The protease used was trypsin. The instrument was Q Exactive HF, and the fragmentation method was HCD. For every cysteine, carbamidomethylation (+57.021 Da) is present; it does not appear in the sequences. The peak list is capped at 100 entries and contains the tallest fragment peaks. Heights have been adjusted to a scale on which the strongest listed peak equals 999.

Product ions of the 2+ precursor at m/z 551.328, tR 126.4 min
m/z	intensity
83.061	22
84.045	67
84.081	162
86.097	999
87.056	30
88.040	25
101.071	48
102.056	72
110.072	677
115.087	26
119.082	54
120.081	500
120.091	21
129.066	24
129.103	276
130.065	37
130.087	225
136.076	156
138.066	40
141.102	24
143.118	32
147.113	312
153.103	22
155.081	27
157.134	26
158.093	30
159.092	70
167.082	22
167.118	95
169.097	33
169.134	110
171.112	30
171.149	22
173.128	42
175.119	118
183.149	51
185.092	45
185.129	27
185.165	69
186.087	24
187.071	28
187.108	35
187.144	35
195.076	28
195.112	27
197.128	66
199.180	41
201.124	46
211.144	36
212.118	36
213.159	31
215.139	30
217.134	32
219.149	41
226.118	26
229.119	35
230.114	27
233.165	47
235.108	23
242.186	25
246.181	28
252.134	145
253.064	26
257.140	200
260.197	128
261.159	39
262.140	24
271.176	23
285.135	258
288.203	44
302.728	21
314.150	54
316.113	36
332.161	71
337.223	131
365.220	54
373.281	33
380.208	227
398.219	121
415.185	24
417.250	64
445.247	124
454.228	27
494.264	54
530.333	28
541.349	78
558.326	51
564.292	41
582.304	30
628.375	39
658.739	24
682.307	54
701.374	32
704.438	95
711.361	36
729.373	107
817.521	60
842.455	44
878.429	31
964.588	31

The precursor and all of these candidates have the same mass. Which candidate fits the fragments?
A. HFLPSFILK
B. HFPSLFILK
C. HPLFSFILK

A fits best. How many b and y ions does each candidate match? 11 for A, 9 for B and 7 for C.

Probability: 99%
Ion assignments: 84.081: K-NH3 immonium, 86.097: L/I immonium, 110.072: H immonium, 120.081: F immonium, 129.103: y(1)-H2O, 130.087: y(1)-NH3, 147.113: y(1), 167.082: int(PS-H2O), 183.149: int(LP-CO), 185.092: int(PS), 211.144: int(LP), 233.165: int(FL-CO), 235.108: int(SF), 242.186: y(2)-H2O, 257.140: a(2), 260.197: y(2), 261.159: int(FL), 285.135: b(2), 314.150: int(PSF-H2O), 332.161: int(PSF), 373.281: y(3), 380.208: b(3)-H2O, 398.219: b(3), 445.247: int(FLPS), 558.326: int(PSFIL), 564.292: b(5)-H2O, 582.304: b(5), 701.374: a(6), 704.438: y(6), 711.361: b(6)-H2O, 729.373: b(6), 817.521: y(7), 842.455: b(7), 964.588: y(8)